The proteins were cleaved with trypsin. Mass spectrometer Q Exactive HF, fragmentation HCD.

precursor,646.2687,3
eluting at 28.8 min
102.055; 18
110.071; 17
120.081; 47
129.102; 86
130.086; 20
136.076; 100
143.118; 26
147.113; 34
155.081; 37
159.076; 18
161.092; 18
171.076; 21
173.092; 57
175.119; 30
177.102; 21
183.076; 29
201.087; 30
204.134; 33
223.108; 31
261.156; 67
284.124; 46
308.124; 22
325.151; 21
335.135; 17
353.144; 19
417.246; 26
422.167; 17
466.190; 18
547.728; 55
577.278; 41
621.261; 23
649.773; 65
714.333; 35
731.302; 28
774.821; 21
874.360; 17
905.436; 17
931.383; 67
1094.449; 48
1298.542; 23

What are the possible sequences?
EATSSYGFYGC[Carbamidomethyl]HC[Carbamidomethyl]GVGGK (prob. 99%)

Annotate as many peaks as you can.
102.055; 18 a1+
110.071; 17 imm H
120.081; 47 imm F
129.102; 86 y1-H2O+
130.086; 20 y1-NH3+
136.076; 100 imm Y
143.118; 26 n/a
147.113; 34 y1+
155.081; 37 n/a
159.076; 18 n/a
161.092; 18 n/a
171.076; 21 n/a
173.092; 57 a2+
175.119; 30 n/a
177.102; 21 n/a
183.076; 29 b2-H2O+
201.087; 30 b2+
204.134; 33 y2+
223.108; 31 n/a
261.156; 67 y3+
284.124; 46 b3-H2O+
308.124; 22 internal SYG
325.151; 21 n/a
335.135; 17 n/a
353.144; 19 n/a
417.246; 26 y5+
422.167; 17 n/a
466.190; 18 n/a
547.728; 55 y10++
577.278; 41 y6+
621.261; 23 y11++
649.773; 65 y12++
714.333; 35 y7+
731.302; 28 y13++
774.821; 21 y14++
874.360; 17 y8+
905.436; 17 n/a
931.383; 67 y9+
1094.449; 48 y10+
1298.542; 23 y12+

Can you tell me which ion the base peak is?
What appears at m/z 136.076 is imm Y, namely the immonium ion of tyrosine.